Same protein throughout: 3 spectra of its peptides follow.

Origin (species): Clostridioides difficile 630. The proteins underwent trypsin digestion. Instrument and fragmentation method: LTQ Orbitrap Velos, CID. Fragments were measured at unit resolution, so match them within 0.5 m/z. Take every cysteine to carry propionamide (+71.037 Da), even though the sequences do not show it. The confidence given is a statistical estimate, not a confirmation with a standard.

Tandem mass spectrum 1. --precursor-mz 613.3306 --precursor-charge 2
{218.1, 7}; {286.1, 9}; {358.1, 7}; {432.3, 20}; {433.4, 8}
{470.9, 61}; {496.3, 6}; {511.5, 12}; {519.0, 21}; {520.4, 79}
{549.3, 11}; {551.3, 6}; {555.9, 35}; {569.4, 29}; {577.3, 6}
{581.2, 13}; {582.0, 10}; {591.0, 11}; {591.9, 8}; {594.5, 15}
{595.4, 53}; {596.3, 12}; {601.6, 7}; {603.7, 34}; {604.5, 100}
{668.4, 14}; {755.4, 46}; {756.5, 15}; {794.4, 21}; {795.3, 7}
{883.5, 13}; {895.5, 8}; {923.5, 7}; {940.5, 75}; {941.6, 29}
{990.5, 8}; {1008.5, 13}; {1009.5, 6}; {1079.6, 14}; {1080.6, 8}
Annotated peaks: 218.1 y2 +AK, 432.3 y4 +TI, 569.4 y5 +H, 668.4 y6 +V, 755.4 y7 +S, 883.5 y8 +Q, 940.5 y9 +G, 470.9 y9²⁺, 520.4 y10²⁺ +V, 555.9 y11²⁺ +A, 286.1 b3 +DAV, 794.4 b8, 895.5 b9 +T, 1008.5 b10 +I, 1079.6 b11 +A, 551.3 y5-H2O, 923.5 y9-NH3, 511.5 y10-H2O²⁺, 990.5 b10-H2O, 604.5 precursor-H2O²⁺, 433.4 y4 iso1, 756.5 y7 iso1, 795.3 b8 iso1, 941.6 y9 iso1, 1009.5 b10 iso1, 1080.6 b11 iso1
Top candidate: DAVGQSVHTIAK
Confidence: high, 99%
Alternative assignments: nothing close

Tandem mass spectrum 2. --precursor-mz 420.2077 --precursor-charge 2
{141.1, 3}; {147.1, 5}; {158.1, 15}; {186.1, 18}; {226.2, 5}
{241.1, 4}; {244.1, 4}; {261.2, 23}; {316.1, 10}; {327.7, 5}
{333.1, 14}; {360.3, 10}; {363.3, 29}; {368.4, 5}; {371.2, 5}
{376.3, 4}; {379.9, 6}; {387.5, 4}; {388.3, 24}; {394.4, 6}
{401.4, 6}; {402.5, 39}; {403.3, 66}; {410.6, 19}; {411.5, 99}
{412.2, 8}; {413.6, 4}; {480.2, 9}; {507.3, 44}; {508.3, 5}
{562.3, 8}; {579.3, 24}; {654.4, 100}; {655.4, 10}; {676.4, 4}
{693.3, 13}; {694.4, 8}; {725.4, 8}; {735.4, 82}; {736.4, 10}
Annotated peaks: 147.1 y1 +K, 261.2 y2 +N, 360.3 y3 +V, 507.3 y4 +F, 654.4 y5 +M(+15.99), 327.7 y5²⁺, 725.4 y6 +A, 363.3 y6²⁺, 186.1 b2 +NA, 333.1 b3 +M(+15.99), 480.2 b4 +F, 579.3 b5 +V, 693.3 b6 +N, 244.1 y2-NH3, 316.1 b3-NH3, 562.3 b5-NH3, 676.4 b6-NH3, 158.1 a2, 411.5 precursor-H2O²⁺, 508.3 y4 iso1, 655.4 y5 iso1
Top candidate: NAM(+15.99)FVNK
Confidence: high, 99%
Alternative assignments: nothing close

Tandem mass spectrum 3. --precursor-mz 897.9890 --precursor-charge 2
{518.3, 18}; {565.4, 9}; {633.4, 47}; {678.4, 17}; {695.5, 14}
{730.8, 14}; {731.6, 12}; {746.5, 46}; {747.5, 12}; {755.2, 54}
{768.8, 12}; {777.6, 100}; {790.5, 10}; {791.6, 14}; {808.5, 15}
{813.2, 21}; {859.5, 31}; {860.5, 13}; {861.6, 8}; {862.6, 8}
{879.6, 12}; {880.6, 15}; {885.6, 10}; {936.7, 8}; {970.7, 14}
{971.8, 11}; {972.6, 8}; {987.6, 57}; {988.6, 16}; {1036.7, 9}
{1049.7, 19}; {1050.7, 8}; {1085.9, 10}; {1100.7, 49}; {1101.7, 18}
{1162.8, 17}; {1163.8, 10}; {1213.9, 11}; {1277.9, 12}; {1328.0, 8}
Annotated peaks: 518.3 y4, 633.4 y5 +D, 746.5 y6 +L, 859.5 y7 +I, 987.6 y8 +Q, 1100.7 y9 +I, 1213.9 y10 +L, 1328.0 y11 +N, 777.6 y13²⁺ +PE, 813.2 y14²⁺ +A, 695.5 b7, 808.5 b8 +I, 936.7 b9 +Q, 1049.7 b10 +I, 1162.8 b11 +L, 1277.9 b12 +D, 565.4 b6-NH3, 678.4 b7-NH3, 790.5 b8-H2O, 791.6 b8-NH3, 747.5 y6 iso1, 860.5 y7 iso1, 988.6 y8 iso1, 1050.7 b10 iso1, 1101.7 y9 iso1, 1163.8 b11 iso1
Top candidate: IGAPENLIQILDQQSR
Confidence: high, 99%
Alternative assignments: nothing close

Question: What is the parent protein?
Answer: Succinate-semialdehyde dehydrogenase (NAD(P)+) (sucD, Q185L7).

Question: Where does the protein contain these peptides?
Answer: IGAPENLIQILDQQSR (167-182), NAMFVNK (290-296), DAVGQSVHTIAK (301-312).

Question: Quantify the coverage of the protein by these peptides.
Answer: 35 of the 463 residues, or 8%.